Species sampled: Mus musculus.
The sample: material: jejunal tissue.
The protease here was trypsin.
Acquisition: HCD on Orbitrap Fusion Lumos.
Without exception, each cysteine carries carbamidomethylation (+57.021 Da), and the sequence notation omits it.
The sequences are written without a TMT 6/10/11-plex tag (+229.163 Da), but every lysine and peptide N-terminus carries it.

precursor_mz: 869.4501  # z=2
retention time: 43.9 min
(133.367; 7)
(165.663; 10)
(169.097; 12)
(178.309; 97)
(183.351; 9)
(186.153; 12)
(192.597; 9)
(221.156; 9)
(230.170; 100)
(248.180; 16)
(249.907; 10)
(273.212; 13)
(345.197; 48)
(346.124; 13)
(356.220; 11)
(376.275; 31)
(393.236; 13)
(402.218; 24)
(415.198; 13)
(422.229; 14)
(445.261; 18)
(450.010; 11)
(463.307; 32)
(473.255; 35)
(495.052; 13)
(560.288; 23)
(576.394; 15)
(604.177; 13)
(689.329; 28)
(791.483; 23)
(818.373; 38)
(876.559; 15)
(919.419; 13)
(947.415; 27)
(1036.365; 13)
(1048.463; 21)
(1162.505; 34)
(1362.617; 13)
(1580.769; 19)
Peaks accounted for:
230.170 → tag ion
345.197 → b1
346.124 → internal-SEE
376.275 → y1
402.218 → b2
445.261 → a3
463.307 → y2
473.255 → b3
560.288 → b4
576.394 → y3
689.329 → b5
791.483 → y5
818.373 → b6
919.419 → a7
947.415 → b7
1048.463 → b8
1162.505 → b9
1362.617 → b11
Leading candidate: DGASEEETNLSK (99%)
Chemical formula: C66[13C]8H122N16[15N]2O29; Calculated monoisotopic mass: 1736.8834 Da; Matched intensity: 61%; Backbone bonds with an ion: 11 of 11; Source protein: Carboxylesterase 1D (Ces1d, Q8VCT4); Taxon: Mus musculus; Order not fixed by the main ion series: none